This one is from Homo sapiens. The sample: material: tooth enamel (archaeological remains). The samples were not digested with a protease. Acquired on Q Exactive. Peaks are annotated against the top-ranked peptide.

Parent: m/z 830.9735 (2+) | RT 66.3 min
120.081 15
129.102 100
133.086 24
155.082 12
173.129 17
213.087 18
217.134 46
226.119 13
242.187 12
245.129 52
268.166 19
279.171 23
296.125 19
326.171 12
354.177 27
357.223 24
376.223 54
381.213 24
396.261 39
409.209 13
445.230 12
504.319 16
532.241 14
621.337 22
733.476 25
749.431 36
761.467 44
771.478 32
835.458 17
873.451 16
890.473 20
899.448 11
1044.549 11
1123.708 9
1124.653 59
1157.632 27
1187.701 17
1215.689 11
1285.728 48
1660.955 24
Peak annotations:
120.081	immonium F
268.166	int(PGL)
279.171	y(2)
296.125	b(3)
354.177	int(PQQ)
376.223	y(3)
381.213	a(4)
396.261	int(PGLK)
409.209	b(4)
504.319	y(4)
621.337	int(PQQPGL)
771.478	y(7)
873.451	b(8)-NH3
890.473	b(8)
1044.549	b(10)
1124.653	y(10)
1157.632	b(11)
1285.728	b(12)
1660.955	parent
Putative peptide: [-17.0265]-QPSLKPQQPGLKPFL (firm)
Chemical formula: C79H125N19O20
Calculated monoisotopic mass: 1659.9348 Da
Precursor error: -1.4 ppm
Share of listed intensity explained: 49%
Bond coverage: 8 of 14
Protein match: Ameloblastin (AMBN, Q9NP70)
Protein positions: 113-127
Protein's organism: Homo sapiens
Observed mass: 1659.932 Da